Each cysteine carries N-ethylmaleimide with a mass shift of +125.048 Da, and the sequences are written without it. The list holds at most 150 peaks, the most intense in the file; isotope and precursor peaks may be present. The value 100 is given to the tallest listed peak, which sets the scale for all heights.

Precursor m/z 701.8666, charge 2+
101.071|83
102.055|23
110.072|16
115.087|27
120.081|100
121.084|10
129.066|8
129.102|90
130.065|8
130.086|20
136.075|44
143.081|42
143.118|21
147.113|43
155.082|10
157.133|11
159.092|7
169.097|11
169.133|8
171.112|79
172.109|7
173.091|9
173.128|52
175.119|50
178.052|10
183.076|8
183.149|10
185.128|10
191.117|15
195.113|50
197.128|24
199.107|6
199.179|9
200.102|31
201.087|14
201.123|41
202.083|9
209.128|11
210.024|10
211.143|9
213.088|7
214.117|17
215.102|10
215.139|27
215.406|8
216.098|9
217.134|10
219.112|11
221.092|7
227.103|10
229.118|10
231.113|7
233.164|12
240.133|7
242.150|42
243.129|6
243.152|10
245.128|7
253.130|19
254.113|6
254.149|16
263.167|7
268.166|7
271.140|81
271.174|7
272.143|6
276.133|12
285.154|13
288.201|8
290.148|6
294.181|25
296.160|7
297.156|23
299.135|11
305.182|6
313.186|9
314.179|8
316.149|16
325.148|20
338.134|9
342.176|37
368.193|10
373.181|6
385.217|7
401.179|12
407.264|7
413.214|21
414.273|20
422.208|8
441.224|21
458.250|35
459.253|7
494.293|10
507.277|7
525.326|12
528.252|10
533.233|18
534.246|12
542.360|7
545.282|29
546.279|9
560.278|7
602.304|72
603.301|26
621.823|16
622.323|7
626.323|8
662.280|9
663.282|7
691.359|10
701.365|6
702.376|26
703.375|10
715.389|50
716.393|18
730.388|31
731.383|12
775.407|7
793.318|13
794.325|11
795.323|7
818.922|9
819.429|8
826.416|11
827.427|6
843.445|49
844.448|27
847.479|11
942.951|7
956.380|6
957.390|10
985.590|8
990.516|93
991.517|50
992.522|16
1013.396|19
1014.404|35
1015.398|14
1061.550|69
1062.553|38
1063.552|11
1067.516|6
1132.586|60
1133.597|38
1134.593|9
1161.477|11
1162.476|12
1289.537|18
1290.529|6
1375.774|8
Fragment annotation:
101.071	Imm-Q
115.087	a2
120.081	Imm-F
121.084	Imm-F 13C
143.081	b2
159.092	Imm-W
175.119	y1
253.130	b3-H2O
254.113	b3-NH3
271.140	b3
272.143	b3 13C
290.148	int(AAF)
314.179	a4
325.148	b4-NH3
342.176	b4
385.217	a5
413.214	b5
441.224	y3-NH3
458.250	y3
459.253	y3 13C
528.252	y4-NH3
545.282	y4
560.278	b6
602.304	y5
621.823	y11-H2O²⁺
622.323	y11-H2O²⁺ 13C
715.389	y6
716.393	y6 13C
826.416	y7-NH3
843.445	y7
844.448	y7 13C
990.516	y8
991.517	y8 13C
992.522	y8 13C2
1061.550	y9
1062.553	y9 13C
1063.552	y9 13C2
1132.586	y10
1133.597	y10 13C
1134.593	y10 13C2
Top hit: AAQAAFQLGSPWR, probability 99%
Modified residues: none
Intensity explained: 44%
Bonds covered: 10 of 12
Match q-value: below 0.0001
Taxon: Rattus norvegicus
Residues the ladder does not order: P11-W12
Another precursor seems to contribute: IGAFGYMECSAK/2 at m/z 701.31, with y1 147.113, b2 171.112, b3 242.150, y3 305.182, y5 662.280, y6 793.318, y7 956.380

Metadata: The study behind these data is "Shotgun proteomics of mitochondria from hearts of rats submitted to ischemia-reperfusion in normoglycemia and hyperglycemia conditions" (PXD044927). Species of origin: Rattus norvegicus. Study of how hyperglycemia affects heart sensitivity to ischemia-reperfusion. Isolated rat hearts were perfused ex vivo with normoglycemic or hyperglycemic Krebs-Henseleit buffer and submitted to ischemia-reperfusion, and cardiac mitochondria were analysed by label-free shotgun proteomics. Sample conditions: material: cardiac mitochondria; treatment: ex vivo ischemia-reperfusion; medium: hyperglycemic Krebs-Henseleit buffer. For digestion, trypsin was used. Note that the instrument was Q Exactive HF.